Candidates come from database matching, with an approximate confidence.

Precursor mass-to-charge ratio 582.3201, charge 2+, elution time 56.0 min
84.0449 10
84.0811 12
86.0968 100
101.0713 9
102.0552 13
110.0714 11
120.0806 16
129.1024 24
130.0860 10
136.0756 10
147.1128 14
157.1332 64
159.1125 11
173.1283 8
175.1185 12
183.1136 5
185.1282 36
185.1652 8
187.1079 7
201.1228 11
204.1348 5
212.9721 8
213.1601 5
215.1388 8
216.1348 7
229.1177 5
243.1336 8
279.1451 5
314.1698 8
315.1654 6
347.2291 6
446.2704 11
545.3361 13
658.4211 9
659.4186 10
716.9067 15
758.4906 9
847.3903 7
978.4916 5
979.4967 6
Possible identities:
* ALELNM[+31.9898]ISLK - about even
Peak labels:
y1+: 147.1128
y3+: 347.2291
b2+: 185.1282
b3+: 314.1698
y1-H2O+: 129.1024
y1-NH3+: 130.0860
a2+: 157.1332
int(IS-CO): 173.1283
int(IS-H2O): 183.1136
int(IS): 201.1228
int(LE-CO): 215.1388
int(LE): 243.1336
Imm-E-H2O: 84.0449
Imm-K-NH3: 84.0811
Imm-L/I: 86.0968
Imm-E: 102.0552

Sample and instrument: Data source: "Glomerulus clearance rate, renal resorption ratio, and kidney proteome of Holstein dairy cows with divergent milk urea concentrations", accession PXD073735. Species of origin: Bos taurus. Conditions of this sample: strain: German Holstein; material: kidney cortex and medulla; medium: total mixed ration, 15% crude protein. Protease used: trypsin. Analysis was carried out on Q Exactive HF.